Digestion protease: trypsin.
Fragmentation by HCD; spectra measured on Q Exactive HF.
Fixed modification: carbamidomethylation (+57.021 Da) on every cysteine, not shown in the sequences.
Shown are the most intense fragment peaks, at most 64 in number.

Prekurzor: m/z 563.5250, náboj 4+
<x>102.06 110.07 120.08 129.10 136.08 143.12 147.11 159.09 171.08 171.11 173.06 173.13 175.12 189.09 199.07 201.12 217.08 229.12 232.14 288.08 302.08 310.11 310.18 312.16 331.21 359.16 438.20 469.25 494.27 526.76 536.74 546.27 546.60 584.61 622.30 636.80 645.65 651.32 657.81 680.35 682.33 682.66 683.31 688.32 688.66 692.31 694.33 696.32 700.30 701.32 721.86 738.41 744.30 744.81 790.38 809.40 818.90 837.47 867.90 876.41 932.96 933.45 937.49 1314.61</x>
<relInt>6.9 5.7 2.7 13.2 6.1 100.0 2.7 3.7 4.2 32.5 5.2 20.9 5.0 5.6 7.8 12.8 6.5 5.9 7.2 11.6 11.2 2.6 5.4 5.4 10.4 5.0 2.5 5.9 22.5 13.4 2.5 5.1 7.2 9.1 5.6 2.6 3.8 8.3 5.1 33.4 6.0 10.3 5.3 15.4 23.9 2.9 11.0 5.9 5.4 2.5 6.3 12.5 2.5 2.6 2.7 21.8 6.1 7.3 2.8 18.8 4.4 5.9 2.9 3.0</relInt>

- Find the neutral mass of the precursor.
  Result 2250.071 Da; calc: (m/z − 1.00728) × 4.

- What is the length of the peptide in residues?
  Number of residues: 19.

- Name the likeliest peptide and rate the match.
  AVESLN[+0.9840]GHKFDDKEWYVGR
Est. probability: 99%

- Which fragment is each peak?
  102.06  imm(E)
110.07  imm(H)
120.08  imm(F)
136.08  imm(Y)
143.12  a2
159.09  imm(W)
171.11  b2
173.06  internal-N[+0.9840]G
173.13  internal-SL-CO
175.12  y1
189.09  internal-ES-CO
199.07  internal-ES-H2O
201.12  internal-SL
217.08  internal-ES
229.12  internal-VE
232.14  y2
310.11  internal-N[+0.9840]GH
331.21  y3
359.16  internal-DDK
469.25  b9++
494.27  y4
526.76  y8++
546.27  y13+++
546.60  y13+++ isotope
584.61  y14+++
622.30  y15+++
651.32  y16+++
657.81  b12++
680.35  y5
694.33  y17+++
721.86  b13++
790.38  y12++
809.40  y6
818.90  y13++
867.90  y14-NH3++
876.41  y14++
932.96  y15++
937.49  y7
1314.61  b12